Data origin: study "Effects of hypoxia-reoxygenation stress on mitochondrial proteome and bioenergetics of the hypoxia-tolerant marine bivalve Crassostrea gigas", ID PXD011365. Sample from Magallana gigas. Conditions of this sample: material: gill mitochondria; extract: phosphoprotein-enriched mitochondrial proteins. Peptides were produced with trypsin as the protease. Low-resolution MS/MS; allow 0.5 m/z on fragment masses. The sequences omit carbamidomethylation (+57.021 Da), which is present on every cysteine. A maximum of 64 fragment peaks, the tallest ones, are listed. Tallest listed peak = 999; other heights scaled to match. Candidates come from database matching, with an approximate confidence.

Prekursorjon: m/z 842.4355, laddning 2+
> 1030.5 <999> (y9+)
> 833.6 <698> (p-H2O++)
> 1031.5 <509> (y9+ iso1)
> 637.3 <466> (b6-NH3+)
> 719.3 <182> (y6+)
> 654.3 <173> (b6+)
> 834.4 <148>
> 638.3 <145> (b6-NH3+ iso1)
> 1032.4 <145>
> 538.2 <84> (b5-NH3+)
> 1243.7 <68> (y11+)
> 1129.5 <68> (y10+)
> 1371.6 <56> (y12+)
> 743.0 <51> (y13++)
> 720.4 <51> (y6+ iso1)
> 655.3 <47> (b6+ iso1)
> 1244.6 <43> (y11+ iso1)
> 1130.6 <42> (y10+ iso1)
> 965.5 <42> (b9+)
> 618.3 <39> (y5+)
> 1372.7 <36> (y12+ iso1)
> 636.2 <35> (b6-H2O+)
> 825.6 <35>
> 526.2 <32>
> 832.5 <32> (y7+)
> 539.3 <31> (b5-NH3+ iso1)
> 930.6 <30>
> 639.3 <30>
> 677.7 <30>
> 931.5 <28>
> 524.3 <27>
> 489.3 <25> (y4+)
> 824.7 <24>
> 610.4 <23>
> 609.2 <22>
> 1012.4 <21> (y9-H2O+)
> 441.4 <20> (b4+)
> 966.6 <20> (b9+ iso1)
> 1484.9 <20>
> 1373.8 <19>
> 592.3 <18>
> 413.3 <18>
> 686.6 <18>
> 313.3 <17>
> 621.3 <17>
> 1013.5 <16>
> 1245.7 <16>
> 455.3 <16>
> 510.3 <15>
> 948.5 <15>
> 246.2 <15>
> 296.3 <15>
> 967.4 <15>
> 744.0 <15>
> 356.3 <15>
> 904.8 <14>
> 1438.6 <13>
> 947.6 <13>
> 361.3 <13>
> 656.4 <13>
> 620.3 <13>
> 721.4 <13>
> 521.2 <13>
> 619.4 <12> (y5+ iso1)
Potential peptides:
* QAIQNVPTITEQDAR, confident, 99%
Calculated mass: 1682.8588 Da | Matched intensity: 81% | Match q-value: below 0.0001 | Precursor neutral mass: 1682.856 Da